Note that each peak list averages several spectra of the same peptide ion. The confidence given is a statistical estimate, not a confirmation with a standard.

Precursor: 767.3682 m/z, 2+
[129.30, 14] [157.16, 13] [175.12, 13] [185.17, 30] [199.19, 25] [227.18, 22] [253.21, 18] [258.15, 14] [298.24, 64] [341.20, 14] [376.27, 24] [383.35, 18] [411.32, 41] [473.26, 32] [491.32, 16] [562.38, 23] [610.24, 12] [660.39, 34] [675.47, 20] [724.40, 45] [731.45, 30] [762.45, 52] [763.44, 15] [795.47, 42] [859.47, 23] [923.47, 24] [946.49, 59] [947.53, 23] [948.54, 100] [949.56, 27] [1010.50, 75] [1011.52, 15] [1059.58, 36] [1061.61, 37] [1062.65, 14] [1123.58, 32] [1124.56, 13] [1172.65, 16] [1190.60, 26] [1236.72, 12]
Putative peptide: NTQEIWSLADNSR
How sure: confident, 99%
Could also be: none
Modifications: none | Elemental formula: C64H100N20O24 | Cleavages seen: 9 of 12
Peak identities: y1-H2O 157.16 | y1 175.12 | b2-NH3 199.19 | y3 376.27 | b4 473.26 | y4 491.32 | y5 562.38 | y6 675.47 | y7 762.45 | y7 isotope 763.44 | b7 859.47 | y8 948.54 | y8 isotope 949.56 | y9 1061.61 | y9 isotope 1062.65 | y10-H2O 1172.65 | y10 1190.60

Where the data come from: The origin of the sample is Zea mays. Fragmented using HCD. Low-resolution MS/MS; allow 0.5 m/z on fragment masses.